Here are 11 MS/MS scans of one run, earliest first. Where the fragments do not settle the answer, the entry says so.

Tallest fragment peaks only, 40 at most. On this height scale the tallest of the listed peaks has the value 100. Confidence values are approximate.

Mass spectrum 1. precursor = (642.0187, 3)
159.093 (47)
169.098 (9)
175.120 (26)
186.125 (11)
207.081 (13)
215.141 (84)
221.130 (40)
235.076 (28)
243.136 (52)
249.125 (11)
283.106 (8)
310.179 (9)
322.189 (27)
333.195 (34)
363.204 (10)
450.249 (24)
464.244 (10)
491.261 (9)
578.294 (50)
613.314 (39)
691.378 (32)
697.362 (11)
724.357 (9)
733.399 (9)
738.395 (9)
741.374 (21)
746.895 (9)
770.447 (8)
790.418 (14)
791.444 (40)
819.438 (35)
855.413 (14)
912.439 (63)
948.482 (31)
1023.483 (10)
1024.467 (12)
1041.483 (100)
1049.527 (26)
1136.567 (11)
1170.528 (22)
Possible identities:
- LK[Carbamidomethyl]KEVDINHGDSVVWK (very weak)
- LKK[Carbamidomethyl]EVDINHGDSVVWK (very weak)
The site of the modification is ambiguous.
Fragment assignments for the leading candidate:
159.093 (47) = imm(W)
169.098 (9) = ?
175.120 (26) = ?
186.125 (11) = ?
207.081 (13) = ?
215.141 (84) = ?
221.130 (40) = ?
235.076 (28) = ?
243.136 (52) = ?
249.125 (11) = ?
283.106 (8) = ?
310.179 (9) = ?
322.189 (27) = ?
333.195 (34) = y2
363.204 (10) = ?
450.249 (24) = ?
464.244 (10) = y8(2+)
491.261 (9) = ?
578.294 (50) = ?
613.314 (39) = ?
691.378 (32) = ?
697.362 (11) = b12(2+)
724.357 (9) = ?
733.399 (9) = y6
738.395 (9) = b13-NH3(2+)
741.374 (21) = ?
746.895 (9) = b13(2+)
770.447 (8) = b6
790.418 (14) = y7
791.444 (40) = ?
819.438 (35) = ?
855.413 (14) = ?
912.439 (63) = ?
948.482 (31) = ?
1023.483 (10) = ?
1024.467 (12) = ?
1041.483 (100) = ?
1049.527 (26) = ?
1136.567 (11) = ?
1170.528 (22) = ?

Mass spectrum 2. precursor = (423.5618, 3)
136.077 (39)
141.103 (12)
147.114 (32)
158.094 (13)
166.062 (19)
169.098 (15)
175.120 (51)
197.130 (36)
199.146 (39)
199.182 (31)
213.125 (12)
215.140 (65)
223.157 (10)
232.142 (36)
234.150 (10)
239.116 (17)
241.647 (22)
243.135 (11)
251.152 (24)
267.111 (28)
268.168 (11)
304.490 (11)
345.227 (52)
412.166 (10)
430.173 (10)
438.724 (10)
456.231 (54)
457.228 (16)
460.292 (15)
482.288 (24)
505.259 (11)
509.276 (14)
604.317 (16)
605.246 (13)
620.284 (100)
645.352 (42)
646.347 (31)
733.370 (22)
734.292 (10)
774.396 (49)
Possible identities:
- ELIHEYHLGR isolated at M+2 (very strong)
Mods: none; Monoisotopic mass: 1265.6517 Da; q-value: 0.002
Fragment assignments:
136.077 (39) = imm(Y)
141.103 (12) = ?
147.114 (32) = ?
158.094 (13) = y1-NH3
166.062 (19) = ?
169.098 (15) = ?
175.120 (51) = y1
197.130 (36) = ?
199.146 (39) = ?
199.182 (31) = ?
213.125 (12) = ?
215.140 (65) = a2
223.157 (10) = internal IH-CO
232.142 (36) = y2
234.150 (10) = ?
239.116 (17) = internal HE-CO
241.647 (22) = y4(2+)
243.135 (11) = b2
251.152 (24) = internal IH
267.111 (28) = internal HE
268.168 (11) = ?
304.490 (11) = y7(3+)
345.227 (52) = y3
412.166 (10) = internal HEY-H2O
430.173 (10) = internal HEY
438.724 (10) = ?
456.231 (54) = y7(2+)
457.228 (16) = ?
460.292 (15) = ?
482.288 (24) = y4
505.259 (11) = ?
509.276 (14) = ?
604.317 (16) = b5-H2O
605.246 (13) = ?
620.284 (100) = ?
645.352 (42) = y5
646.347 (31) = ?
733.370 (22) = ?
734.292 (10) = ?
774.396 (49) = y6

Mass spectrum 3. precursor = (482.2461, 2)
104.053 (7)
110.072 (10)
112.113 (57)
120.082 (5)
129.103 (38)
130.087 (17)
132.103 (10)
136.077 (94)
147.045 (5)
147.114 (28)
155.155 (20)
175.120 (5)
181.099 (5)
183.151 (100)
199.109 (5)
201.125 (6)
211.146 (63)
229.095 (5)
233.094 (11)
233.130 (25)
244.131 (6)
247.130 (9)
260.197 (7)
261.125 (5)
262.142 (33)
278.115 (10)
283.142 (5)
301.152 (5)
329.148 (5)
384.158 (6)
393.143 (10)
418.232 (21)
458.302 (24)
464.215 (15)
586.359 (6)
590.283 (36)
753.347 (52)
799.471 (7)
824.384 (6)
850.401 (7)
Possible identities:
- [Delta:H(2)C(2)]-IAYGDGVDK (strong)
Mods: an acetaldehyde adduct on the N-terminus; Monoisotopic mass: 962.4709 Da; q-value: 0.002
Fragment assignments:
104.053 (7) = ?
110.072 (10) = ?
112.113 (57) = a1
120.082 (5) = ?
129.103 (38) = y1-H2O
130.087 (17) = y1-NH3
132.103 (10) = ?
136.077 (94) = imm(Y)
147.045 (5) = ?
147.114 (28) = y1
155.155 (20) = ?
175.120 (5) = ?
181.099 (5) = ?
183.151 (100) = a2
199.109 (5) = ?
201.125 (6) = ?
211.146 (63) = b2
229.095 (5) = ?
233.094 (11) = ?
233.130 (25) = ?
244.131 (6) = y2-H2O
247.130 (9) = ?
260.197 (7) = ?
261.125 (5) = ?
262.142 (33) = y2
278.115 (10) = ?
283.142 (5) = ?
301.152 (5) = ?
329.148 (5) = internal GDGV
384.158 (6) = ?
393.143 (10) = internal YGDG
418.232 (21) = y4
458.302 (24) = ?
464.215 (15) = ?
586.359 (6) = ?
590.283 (36) = y6
753.347 (52) = y7
799.471 (7) = ?
824.384 (6) = y8
850.401 (7) = ?

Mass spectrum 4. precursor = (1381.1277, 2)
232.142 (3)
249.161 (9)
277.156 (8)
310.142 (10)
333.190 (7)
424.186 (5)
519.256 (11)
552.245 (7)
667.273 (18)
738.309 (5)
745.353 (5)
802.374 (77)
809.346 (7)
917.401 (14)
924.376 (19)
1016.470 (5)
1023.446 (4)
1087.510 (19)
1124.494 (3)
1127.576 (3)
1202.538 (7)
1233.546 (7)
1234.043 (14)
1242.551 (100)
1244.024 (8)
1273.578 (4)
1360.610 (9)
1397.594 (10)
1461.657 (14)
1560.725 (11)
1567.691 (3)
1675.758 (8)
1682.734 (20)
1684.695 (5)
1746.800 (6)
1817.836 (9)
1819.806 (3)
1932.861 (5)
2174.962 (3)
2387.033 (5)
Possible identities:
- YLPPDNQDAADVTSADAVDGPEGETGR isolated at M+1 (very strong)
Mods: none; Monoisotopic mass: 2759.2158 Da; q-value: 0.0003; Organism: Bombyx mori
Fragment assignments:
232.142 (3) = y2
249.161 (9) = a2
277.156 (8) = b2
310.142 (10) = internal PPD
333.190 (7) = y3
424.186 (5) = internal PPDN
519.256 (11) = y5
552.245 (7) = internal PPDNQ
667.273 (18) = internal PPDNQD
738.309 (5) = ?
745.353 (5) = y7
802.374 (77) = y8
809.346 (7) = ?
917.401 (14) = y9
924.376 (19) = ?
1016.470 (5) = y10
1023.446 (4) = ?
1087.510 (19) = y11
1124.494 (3) = ?
1127.576 (3) = ?
1202.538 (7) = y12
1233.546 (7) = y25-H2O(2+)
1234.043 (14) = y25-NH3(2+)
1242.551 (100) = y25(2+)
1244.024 (8) = ?
1273.578 (4) = y13
1360.610 (9) = y14
1397.594 (10) = ?
1461.657 (14) = y15
1560.725 (11) = y16
1567.691 (3) = ?
1675.758 (8) = y17
1682.734 (20) = ?
1684.695 (5) = ?
1746.800 (6) = y18
1817.836 (9) = y19
1819.806 (3) = ?
1932.861 (5) = y20
2174.962 (3) = y22
2387.033 (5) = y24

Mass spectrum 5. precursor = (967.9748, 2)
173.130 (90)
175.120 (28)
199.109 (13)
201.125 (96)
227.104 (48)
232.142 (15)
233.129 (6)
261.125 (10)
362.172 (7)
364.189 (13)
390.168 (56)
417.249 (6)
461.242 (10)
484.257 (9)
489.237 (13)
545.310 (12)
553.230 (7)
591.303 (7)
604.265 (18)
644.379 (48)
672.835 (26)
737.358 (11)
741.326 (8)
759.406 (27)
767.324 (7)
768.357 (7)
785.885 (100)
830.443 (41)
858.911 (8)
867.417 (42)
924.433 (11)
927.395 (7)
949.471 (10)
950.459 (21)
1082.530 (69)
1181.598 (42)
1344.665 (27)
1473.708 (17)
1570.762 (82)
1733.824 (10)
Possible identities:
- TVYPEYVDHADVQLER isolated at M+1 (very strong)
Mods: none; Monoisotopic mass: 1932.9218 Da; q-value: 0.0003
Fragment assignments:
173.130 (90) = a2
175.120 (28) = y1
199.109 (13) = internal PE-CO
201.125 (96) = b2
227.104 (48) = internal PE
232.142 (15) = ?
233.129 (6) = internal YP-CO
261.125 (10) = internal YP
362.172 (7) = ?
364.189 (13) = b3
390.168 (56) = internal YPE
417.249 (6) = y3
461.242 (10) = b4
484.257 (9) = y8(2+)
489.237 (13) = internal VYPE
545.310 (12) = y4
553.230 (7) = internal YPEY
591.303 (7) = y10(2+)
604.265 (18) = internal PEYVD
644.379 (48) = y5
672.835 (26) = y11(2+)
737.358 (11) = y12(2+)
741.326 (8) = internal PEYVDH
759.406 (27) = y6
767.324 (7) = ?
768.357 (7) = ?
785.885 (100) = y13(2+)
830.443 (41) = y7
858.911 (8) = y14-NH3(2+)
867.417 (42) = y14(2+)
924.433 (11) = ?
927.395 (7) = ?
949.471 (10) = ?
950.459 (21) = ?
1082.530 (69) = y9
1181.598 (42) = y10
1344.665 (27) = y11
1473.708 (17) = y12
1570.762 (82) = y13
1733.824 (10) = y14

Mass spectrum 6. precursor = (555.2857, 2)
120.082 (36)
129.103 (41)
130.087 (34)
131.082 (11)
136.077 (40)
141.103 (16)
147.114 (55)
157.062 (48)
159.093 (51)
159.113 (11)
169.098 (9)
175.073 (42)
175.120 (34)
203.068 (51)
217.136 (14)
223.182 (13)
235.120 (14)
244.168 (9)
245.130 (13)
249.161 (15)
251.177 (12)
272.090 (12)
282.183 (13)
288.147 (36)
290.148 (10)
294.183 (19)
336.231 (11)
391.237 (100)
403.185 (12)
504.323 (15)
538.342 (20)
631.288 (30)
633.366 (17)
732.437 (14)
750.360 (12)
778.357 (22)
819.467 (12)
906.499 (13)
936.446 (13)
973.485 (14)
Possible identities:
- SDSSVEIPFK isolated at M+1 (very strong)
Mods: none; Monoisotopic mass: 1107.5448 Da; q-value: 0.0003
Fragment assignments:
120.082 (36) = imm(F)
129.103 (41) = y1-H2O
130.087 (34) = y1-NH3
131.082 (11) = ?
136.077 (40) = ?
141.103 (16) = ?
147.114 (55) = y1
157.062 (48) = ?
159.093 (51) = ?
159.113 (11) = ?
169.098 (9) = ?
175.073 (42) = a2
175.120 (34) = ?
203.068 (51) = b2
217.136 (14) = internal PF-CO
223.182 (13) = ?
235.120 (14) = ?
244.168 (9) = ?
245.130 (13) = internal PF
249.161 (15) = ?
251.177 (12) = ?
272.090 (12) = b3-H2O
282.183 (13) = ?
288.147 (36) = ?
290.148 (10) = ?
294.183 (19) = y2
336.231 (11) = ?
391.237 (100) = y3
403.185 (12) = internal SSVE
504.323 (15) = y4
538.342 (20) = ?
631.288 (30) = ?
633.366 (17) = y5
732.437 (14) = y6
750.360 (12) = ?
778.357 (22) = ?
819.467 (12) = y7
906.499 (13) = y8
936.446 (13) = ?
973.485 (14) = ?

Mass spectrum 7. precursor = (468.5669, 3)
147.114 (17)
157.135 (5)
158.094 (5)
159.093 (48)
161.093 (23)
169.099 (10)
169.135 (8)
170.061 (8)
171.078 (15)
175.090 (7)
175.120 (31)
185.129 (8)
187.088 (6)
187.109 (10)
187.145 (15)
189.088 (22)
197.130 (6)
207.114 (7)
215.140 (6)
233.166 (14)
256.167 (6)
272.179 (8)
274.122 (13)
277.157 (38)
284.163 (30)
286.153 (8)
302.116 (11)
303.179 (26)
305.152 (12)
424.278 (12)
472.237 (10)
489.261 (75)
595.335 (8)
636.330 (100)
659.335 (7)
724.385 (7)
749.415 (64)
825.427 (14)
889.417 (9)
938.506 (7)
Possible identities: no reliable match

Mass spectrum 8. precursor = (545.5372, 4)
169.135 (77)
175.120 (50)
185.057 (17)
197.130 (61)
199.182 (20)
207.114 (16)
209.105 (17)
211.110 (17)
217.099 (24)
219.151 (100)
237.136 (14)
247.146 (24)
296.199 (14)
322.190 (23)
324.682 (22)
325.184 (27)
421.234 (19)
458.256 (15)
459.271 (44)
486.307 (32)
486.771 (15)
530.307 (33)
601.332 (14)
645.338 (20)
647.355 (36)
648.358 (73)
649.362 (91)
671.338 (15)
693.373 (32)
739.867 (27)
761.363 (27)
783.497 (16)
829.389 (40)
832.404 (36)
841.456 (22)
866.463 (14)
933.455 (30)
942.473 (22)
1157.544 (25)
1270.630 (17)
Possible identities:
- VFSAPVVHAISHTAC[Carbamidomethyl]DITPR isolated at M+1 (very strong)
Mods: carbamidomethylation on C15; Monoisotopic mass: 2177.1052 Da; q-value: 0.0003
Fragment assignments:
169.135 (77) = ?
175.120 (50) = y1
185.057 (17) = ?
197.130 (61) = ?
199.182 (20) = ?
207.114 (16) = ?
209.105 (17) = ?
211.110 (17) = ?
217.099 (24) = ?
219.151 (100) = a2
237.136 (14) = ?
247.146 (24) = b2
296.199 (14) = internal PVV
322.190 (23) = internal HAI
324.682 (22) = ?
325.184 (27) = ?
421.234 (19) = ?
458.256 (15) = ?
459.271 (44) = ?
486.307 (32) = y4
486.771 (15) = ?
530.307 (33) = ?
601.332 (14) = ?
645.338 (20) = ?
647.355 (36) = ?
648.358 (73) = ?
649.362 (91) = ?
671.338 (15) = y12(2+)
693.373 (32) = ?
739.867 (27) = y13(2+)
761.363 (27) = y6
783.497 (16) = ?
829.389 (40) = ?
832.404 (36) = y7
841.456 (22) = ?
866.463 (14) = ?
933.455 (30) = y8
942.473 (22) = ?
1157.544 (25) = y10
1270.630 (17) = y11

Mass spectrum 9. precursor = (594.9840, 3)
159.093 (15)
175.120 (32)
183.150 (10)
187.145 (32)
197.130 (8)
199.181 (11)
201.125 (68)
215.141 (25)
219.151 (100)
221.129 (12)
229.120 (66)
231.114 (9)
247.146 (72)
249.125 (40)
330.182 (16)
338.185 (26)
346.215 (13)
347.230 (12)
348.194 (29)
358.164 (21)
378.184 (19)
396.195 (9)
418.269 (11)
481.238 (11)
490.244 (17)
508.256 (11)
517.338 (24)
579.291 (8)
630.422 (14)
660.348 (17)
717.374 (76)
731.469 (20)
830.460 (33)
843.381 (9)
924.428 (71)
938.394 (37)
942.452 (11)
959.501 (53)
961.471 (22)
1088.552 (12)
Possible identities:
- ALDHAAEDDITIVATVK isolated at M+1 (very strong)
Mods: none; Monoisotopic mass: 1780.9207 Da; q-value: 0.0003; Organism: Bombyx mori
Fragment assignments:
159.093 (15) = ?
175.120 (32) = ?
183.150 (10) = ?
187.145 (32) = ?
197.130 (8) = ?
199.181 (11) = ?
201.125 (68) = y4-NH3(2+)
215.141 (25) = ?
219.151 (100) = ?
221.129 (12) = ?
229.120 (66) = ?
231.114 (9) = ?
247.146 (72) = ?
249.125 (40) = ?
330.182 (16) = ?
338.185 (26) = ?
346.215 (13) = ?
347.230 (12) = y3
348.194 (29) = ?
358.164 (21) = ?
378.184 (19) = ?
396.195 (9) = ?
418.269 (11) = y4
481.238 (11) = ?
490.244 (17) = b5-H2O
508.256 (11) = b5
517.338 (24) = y5
579.291 (8) = b6
630.422 (14) = y6
660.348 (17) = ?
717.374 (76) = ?
731.469 (20) = y7
830.460 (33) = ?
843.381 (9) = ?
924.428 (71) = ?
938.394 (37) = b9
942.452 (11) = ?
959.501 (53) = ?
961.471 (22) = ?
1088.552 (12) = ?

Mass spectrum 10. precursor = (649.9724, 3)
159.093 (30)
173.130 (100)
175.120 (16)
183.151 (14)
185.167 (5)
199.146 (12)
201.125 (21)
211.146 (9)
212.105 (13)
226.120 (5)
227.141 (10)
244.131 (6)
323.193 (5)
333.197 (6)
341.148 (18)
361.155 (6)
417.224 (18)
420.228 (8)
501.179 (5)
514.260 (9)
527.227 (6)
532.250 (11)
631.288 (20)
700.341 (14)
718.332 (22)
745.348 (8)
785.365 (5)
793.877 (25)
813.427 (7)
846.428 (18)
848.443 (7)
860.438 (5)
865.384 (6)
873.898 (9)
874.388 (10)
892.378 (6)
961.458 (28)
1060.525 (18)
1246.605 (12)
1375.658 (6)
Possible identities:
- SLC[Carbamidomethyl]PNEWVDKWDNQR isolated at M+1 (very strong)
Mods: carbamidomethylation on C3; Monoisotopic mass: 1945.8741 Da; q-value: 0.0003; Organism: Bombyx mori
Fragment assignments:
159.093 (30) = imm(W)
173.130 (100) = a2
175.120 (16) = y1
183.151 (14) = ?
185.167 (5) = ?
199.146 (12) = ?
201.125 (21) = b2
211.146 (9) = ?
212.105 (13) = internal PN
226.120 (5) = ?
227.141 (10) = ?
244.131 (6) = internal DK
323.193 (5) = ?
333.197 (6) = ?
341.148 (18) = internal PNE
361.155 (6) = b3
417.224 (18) = y3
420.228 (8) = ?
501.179 (5) = internal C[Carbamidomethyl]PNE
514.260 (9) = ?
527.227 (6) = internal PNEW
532.250 (11) = y4
631.288 (20) = ?
700.341 (14) = ?
718.332 (22) = y5
745.348 (8) = y11(2+)
785.365 (5) = y12-NH3(2+)
793.877 (25) = y12(2+)
813.427 (7) = ?
846.428 (18) = y6
848.443 (7) = ?
860.438 (5) = ?
865.384 (6) = y13-NH3(2+)
873.898 (9) = y13(2+)
874.388 (10) = ?
892.378 (6) = ?
961.458 (28) = y7
1060.525 (18) = y8
1246.605 (12) = y9
1375.658 (6) = y10

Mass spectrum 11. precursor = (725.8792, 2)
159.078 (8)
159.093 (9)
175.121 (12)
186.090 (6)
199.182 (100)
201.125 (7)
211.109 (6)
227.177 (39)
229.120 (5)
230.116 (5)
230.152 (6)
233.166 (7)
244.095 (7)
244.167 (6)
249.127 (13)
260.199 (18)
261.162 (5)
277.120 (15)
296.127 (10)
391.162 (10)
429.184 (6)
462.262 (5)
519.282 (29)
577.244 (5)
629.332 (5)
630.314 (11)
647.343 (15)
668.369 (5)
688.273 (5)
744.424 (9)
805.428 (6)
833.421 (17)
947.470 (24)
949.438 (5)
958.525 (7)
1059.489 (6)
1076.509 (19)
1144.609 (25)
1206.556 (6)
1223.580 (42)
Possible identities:
- IIFENWQGSDLK isolated at M+1 (very strong)
Mods: none; Monoisotopic mass: 1448.7300 Da; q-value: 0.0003; Organism: Bombyx mori
Fragment assignments:
159.078 (8) = ?
159.093 (9) = imm(W)
175.121 (12) = ?
186.090 (6) = internal QG
199.182 (100) = a2
201.125 (7) = internal DL-CO
211.109 (6) = ?
227.177 (39) = b2
229.120 (5) = internal DL
230.116 (5) = ?
230.152 (6) = ?
233.166 (7) = internal IF-CO
244.095 (7) = internal EN
244.167 (6) = ?
249.127 (13) = internal FE-CO
260.199 (18) = y2
261.162 (5) = internal IF
277.120 (15) = internal FE
296.127 (10) = ?
391.162 (10) = internal FEN
429.184 (6) = ?
462.262 (5) = y4
519.282 (29) = y5
577.244 (5) = internal FENW
629.332 (5) = y6-H2O
630.314 (11) = y6-NH3
647.343 (15) = y6
668.369 (5) = ?
688.273 (5) = ?
744.424 (9) = ?
805.428 (6) = ?
833.421 (17) = y7
947.470 (24) = y8
949.438 (5) = ?
958.525 (7) = ?
1059.489 (6) = y9-NH3
1076.509 (19) = y9
1144.609 (25) = ?
1206.556 (6) = y10-NH3
1223.580 (42) = y10

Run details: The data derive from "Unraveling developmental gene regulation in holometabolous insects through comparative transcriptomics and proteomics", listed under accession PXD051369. Sample source (organism): Bombyx mori. Sample conditions: material: whole animal; time: egg, freshly laid (white); stage: egg. Digestion enzyme: trypsin. MS2 spectra: HCD, acquired on Orbitrap Exploris 480.